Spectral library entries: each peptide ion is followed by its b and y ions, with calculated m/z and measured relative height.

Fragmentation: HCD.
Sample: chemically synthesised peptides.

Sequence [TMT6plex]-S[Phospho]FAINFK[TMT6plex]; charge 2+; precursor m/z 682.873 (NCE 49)
376.276 | 999 y1
397.169 | 320 b1
523.344 | 599 y2
615.274 | 90 b3
637.387 | 619 y3
750.471 | 160 y4
821.508 | 80 y5
968.577 | 30 y6

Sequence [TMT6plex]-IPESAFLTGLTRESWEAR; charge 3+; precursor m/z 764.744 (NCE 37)
175.119 | 300 y1
246.156 | 679 y2
343.254 | 889 b1
375.199 | 20 y3
440.307 | 10 b2
517.754 | 10 y8(2+)
561.278 | 20 y4
569.350 | 60 b3
574.296 | 20 y9(2+)
602.807 | 10 y10(2+)
648.310 | 100 y5
653.331 | 30 y11(2+)
656.382 | 60 b4
709.873 | 20 y12(2+)
727.419 | 210 b5
758.440 | 30 b12(2+)
777.353 | 60 y6
783.407 | 30 y13(2+)
818.926 | 40 y14(2+)
822.962 | 10 b13(2+)
862.442 | 150 y15(2+)
866.478 | 20 b14(2+)
874.487 | 160 b6
926.963 | 30 y16(2+)
959.517 | 20 b15(2+)
975.489 | 999 y17(2+)
987.571 | 40 b7
1024.039 | 130 b16(2+)
1059.557 | 70 b17(2+)
1145.640 | 30 b9

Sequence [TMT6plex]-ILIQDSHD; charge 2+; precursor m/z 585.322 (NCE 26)
271.104 | 370 y2
343.254 | 100 b1
358.136 | 490 y3
456.338 | 100 b2
473.163 | 80 y4
518.803 | 649 b7(2+)
569.422 | 200 b3
601.221 | 50 y5
697.481 | 150 b4
714.305 | 30 y6
812.508 | 999 b5
827.389 | 90 y7
899.540 | 879 b6